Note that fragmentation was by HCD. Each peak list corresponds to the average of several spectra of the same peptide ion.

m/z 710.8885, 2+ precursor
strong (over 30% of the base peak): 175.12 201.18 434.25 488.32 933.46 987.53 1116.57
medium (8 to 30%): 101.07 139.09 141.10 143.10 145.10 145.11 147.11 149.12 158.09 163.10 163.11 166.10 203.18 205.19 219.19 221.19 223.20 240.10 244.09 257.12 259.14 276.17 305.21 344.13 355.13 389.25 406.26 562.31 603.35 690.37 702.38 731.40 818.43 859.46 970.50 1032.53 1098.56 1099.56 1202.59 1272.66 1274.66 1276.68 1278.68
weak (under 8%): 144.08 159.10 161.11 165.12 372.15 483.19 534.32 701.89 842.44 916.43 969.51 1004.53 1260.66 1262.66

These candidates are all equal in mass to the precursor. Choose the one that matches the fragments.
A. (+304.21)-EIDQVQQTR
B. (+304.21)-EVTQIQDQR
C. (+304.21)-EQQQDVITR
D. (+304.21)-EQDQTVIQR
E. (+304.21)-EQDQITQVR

Answer C: (+304.21)-EQQQDVITR.

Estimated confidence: very strong, 99%
Peak assignments: 101.07 (Imm-Q), 158.09 (y1-NH3), 175.12 (y1), 244.09 (internal-QD), 257.12 (internal-QQ), 259.14 (y2-NH3), 276.17 (y2), 305.21 (tag ion), 372.15 (internal-QQD), 389.25 (y3), 406.26 (a1), 434.25 (b1), 488.32 (y4), 534.32 (a2), 562.31 (b2), 603.35 (y5), 690.37 (b3), 701.89 (precursor-H2O++), 702.38 (precursor-NH3++), 731.40 (y6), 818.43 (b4), 842.44 (y7-NH3), 859.46 (y7), 916.43 (b5-NH3), 933.46 (b5), 969.51 (y8-H2O), 970.50 (y8-NH3), 987.53 (y8), 1004.53 (a6), 1032.53 (b6)